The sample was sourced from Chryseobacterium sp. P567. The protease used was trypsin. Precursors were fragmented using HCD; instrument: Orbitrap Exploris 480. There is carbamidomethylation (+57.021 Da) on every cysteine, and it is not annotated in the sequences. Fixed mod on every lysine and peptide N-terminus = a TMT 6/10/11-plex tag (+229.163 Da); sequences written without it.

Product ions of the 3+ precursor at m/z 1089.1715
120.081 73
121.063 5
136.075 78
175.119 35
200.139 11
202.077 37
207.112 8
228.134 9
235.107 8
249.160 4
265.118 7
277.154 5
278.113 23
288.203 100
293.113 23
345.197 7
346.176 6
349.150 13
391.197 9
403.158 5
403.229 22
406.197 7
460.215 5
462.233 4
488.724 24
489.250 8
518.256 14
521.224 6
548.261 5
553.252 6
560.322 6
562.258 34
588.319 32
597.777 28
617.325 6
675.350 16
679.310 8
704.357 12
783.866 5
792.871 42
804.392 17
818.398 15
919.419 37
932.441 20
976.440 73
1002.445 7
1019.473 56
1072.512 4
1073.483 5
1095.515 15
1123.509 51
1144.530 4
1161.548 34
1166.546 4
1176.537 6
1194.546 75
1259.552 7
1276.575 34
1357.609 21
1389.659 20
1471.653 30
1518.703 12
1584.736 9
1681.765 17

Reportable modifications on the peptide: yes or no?
Negative.

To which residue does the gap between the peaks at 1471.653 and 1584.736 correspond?
gap=113.083; residue=leucine or isoleucine (L/I); residue mass=113.084

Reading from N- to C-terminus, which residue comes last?
Arginine (R).

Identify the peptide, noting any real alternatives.
DGSVSEDGFAYNIYELDAASNNSVDDIR, 99%

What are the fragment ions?
120.081 is imm(F), 136.075 is imm(Y), 175.119 is y1+, 200.139 is internal-NI-CO, 207.112 is internal-AY-CO, 228.134 is internal-NI, 235.107 is internal-AY, 249.160 is internal-IY-CO, 265.118 is internal-YE-CO, 277.154 is internal-IY, 278.113 is internal-YN, 288.203 is y2+, 293.113 is internal-YE, 345.197 is b1+, 349.150 is internal-AYN, 391.197 is internal-YNI, 403.158 is internal-SNNS, 403.229 is y3+, 406.197 is internal-IYE, 462.233 is internal-AYNI, 489.250 is b3+, 518.256 is y4+, 521.224 is internal-YELD, 560.322 is a4+, 588.319 is b4+, 617.325 is y5+, 675.350 is b5+, 704.357 is y6+, 804.392 is b6+, 818.398 is y7+, 919.419 is b7+, 932.441 is y8+, 976.440 is b8+, 1002.445 is y9-NH3+, 1019.473 is y9+, 1073.483 is y10-NH3+, 1095.515 is a9+, 1123.509 is b9+, 1144.530 is y11-NH3+, 1161.548 is y11+, 1166.546 is a10+, 1176.537 is b10-H2O+, 1194.546 is b10+, 1259.552 is y12-NH3+, 1276.575 is y12+, 1357.609 is b11+, 1389.659 is y13+, 1471.653 is b12+, 1518.703 is y14+, 1584.736 is b13+, 1681.765 is y15+

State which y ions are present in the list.
y1, y2, y3, y4, y5, y6, y7, y8, y9, y11, y12, y13, y14 and y15.

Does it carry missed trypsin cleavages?
Missed sites: 0.

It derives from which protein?
DNA polymerase III subunit gamma/tau (dnaX, A0A1Z3VZI7, Chryseobacterium indologenes), residues 67 to 94 (not unique: other genes encoding it, 1).